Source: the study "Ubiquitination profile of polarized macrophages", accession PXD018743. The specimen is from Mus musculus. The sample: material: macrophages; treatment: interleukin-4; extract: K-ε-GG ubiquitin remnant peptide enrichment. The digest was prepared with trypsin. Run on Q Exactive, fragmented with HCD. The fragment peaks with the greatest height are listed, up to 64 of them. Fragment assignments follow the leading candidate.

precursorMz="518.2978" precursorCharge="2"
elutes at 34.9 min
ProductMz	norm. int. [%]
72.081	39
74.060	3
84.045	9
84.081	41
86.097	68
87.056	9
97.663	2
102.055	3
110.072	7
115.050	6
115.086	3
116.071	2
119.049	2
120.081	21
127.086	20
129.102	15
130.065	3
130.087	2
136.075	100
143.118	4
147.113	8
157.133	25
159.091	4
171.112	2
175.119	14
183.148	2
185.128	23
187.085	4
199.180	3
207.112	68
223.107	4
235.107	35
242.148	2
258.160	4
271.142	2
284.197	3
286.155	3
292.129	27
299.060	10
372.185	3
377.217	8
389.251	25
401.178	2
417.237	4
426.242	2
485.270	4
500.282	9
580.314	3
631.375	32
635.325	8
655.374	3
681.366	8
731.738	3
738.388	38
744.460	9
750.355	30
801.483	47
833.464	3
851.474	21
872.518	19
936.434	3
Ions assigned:
Imm-E-18	84.045
Imm-K-17	84.081
Imm-L/I	86.097
Imm-E	102.055
y1-18	129.102
y1-17	130.087
Imm-Y	136.075
internal-GL-28	143.118
y1	147.113
internal-GL	171.112
a2	207.112
b2	235.107
internal-AGL	242.148
internal-GLL	284.197
b3	292.129
internal-EK[+114.0429]	372.185
y2	389.251
internal-LEK[+114.0429]	485.270
b5-18	500.282
y4	631.375
y5	744.460
y6	801.483
y7	872.518
Sequence: YAGLLEK[+114.0429]K
Confidence in the match: 0.90
Next best: none close
Molecular formula: C47H78N12O14 | Theoretical neutral mass: 1034.5760 Da | Precursor mass error: +4.8 ppm | Intensity explained: 60% | Bond coverage: 6 of 7 | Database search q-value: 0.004 | Taxon: Mus musculus | Order not shown by the fragments: L5-E6